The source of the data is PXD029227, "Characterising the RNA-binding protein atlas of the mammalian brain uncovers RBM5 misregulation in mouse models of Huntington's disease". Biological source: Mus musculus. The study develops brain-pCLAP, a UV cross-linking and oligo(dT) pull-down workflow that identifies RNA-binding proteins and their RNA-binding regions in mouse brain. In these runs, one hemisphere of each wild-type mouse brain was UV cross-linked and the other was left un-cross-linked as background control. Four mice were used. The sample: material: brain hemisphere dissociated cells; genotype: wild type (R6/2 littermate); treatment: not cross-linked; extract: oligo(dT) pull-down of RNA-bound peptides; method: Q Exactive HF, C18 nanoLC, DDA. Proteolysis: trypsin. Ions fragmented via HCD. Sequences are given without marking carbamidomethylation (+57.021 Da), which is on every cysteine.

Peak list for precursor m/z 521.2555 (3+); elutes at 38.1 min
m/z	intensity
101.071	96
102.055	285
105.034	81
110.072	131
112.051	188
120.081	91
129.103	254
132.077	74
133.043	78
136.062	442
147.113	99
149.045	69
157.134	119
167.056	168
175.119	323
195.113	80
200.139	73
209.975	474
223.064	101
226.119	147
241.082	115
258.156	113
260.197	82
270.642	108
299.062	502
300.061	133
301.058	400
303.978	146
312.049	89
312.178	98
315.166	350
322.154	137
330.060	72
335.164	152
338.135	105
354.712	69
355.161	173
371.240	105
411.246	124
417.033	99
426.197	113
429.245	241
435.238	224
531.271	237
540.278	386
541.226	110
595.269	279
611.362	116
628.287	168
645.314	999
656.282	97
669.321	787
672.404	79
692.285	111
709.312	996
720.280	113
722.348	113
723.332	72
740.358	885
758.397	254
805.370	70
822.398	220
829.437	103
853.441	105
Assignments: 175.119 y1; 322.154 y2; 435.238 y3; 595.269 y4; 709.312 y5; 355.161 y5 2+; 822.398 y6; 200.139 b2; 315.166 b3; 540.278 b5; 270.642 b5 2+; 669.321 b6; 335.164 b6 2+; 740.358 b7; 853.441 b8; 258.156 y2-CH4SO; 371.240 y3-CH4SO; 531.271 y4-CH4SO; 645.314 y5-CH4SO; 692.285 y5-NH3; 758.397 y6-CH4SO; 805.370 y6-NH3; 829.437 y7-CH4SO; 722.348 b7-H2O; 723.332 b7-NH3; 226.119 internal PQ; 426.197 internal PQEA; 101.071 immonium Q; 102.055 immonium E; 133.043 immonium C(cam)
Call: KADPQEAINCLM[Oxidation]R
Certainty: firm, 99%
Runners-up: none close
Chemical formula: C63H108N20O22S2; Matched intensity: 60%; Bonds covered: 10 of 12; Protein: Alpha-soluble NSF attachment protein (Napa, Q9DB05); Order taken from the database: K1-A2, P4-Q5